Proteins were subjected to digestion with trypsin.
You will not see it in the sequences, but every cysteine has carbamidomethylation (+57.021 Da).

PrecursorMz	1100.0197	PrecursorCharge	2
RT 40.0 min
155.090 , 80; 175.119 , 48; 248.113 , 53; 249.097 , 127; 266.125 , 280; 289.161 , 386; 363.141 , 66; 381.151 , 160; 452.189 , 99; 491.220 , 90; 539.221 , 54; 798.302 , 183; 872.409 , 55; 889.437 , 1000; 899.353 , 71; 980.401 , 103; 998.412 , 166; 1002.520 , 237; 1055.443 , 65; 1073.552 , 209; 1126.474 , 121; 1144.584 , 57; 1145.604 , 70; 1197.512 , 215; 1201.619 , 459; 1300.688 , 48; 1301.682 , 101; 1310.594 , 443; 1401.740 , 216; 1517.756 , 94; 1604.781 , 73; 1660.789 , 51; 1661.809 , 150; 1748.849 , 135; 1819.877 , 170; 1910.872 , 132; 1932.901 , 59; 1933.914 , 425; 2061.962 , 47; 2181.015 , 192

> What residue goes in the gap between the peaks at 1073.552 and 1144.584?
Measured gap 71.032 versus residue mass 71.037: a match to alanine (A).

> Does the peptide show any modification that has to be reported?
No, there is none to report.

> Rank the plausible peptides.
HQDASGSDTVGAALPSTLSDNR, 0.99

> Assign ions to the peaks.
y1 at 175.119; b2-H2O at 248.113; b2-NH3 at 249.097; b2 at 266.125; y2 at 289.161; b3-H2O at 363.141; b3 at 381.151; b4 at 452.189; y4 at 491.220; b5 at 539.221; b8 at 798.302; y8-NH3 at 872.409; y8 at 889.437; b9 at 899.353; b10-H2O at 980.401; b10 at 998.412; y9 at 1002.520; b11 at 1055.443; y10 at 1073.552; b12 at 1126.474; y11 at 1144.584; b13 at 1197.512; y12 at 1201.619; y13 at 1300.688; b14 at 1310.594; y14 at 1401.740; b20 at 1910.872; y20 at 1933.914; y21 at 2061.962

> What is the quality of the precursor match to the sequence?
Calc. m/z 1100.0173, error +2.2 ppm.

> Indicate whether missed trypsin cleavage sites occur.
No missed cleavages.

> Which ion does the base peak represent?
The peak at m/z 889.437 belongs to y8, i.e. the last 8 residues (PSTLSDNR), charge 1+.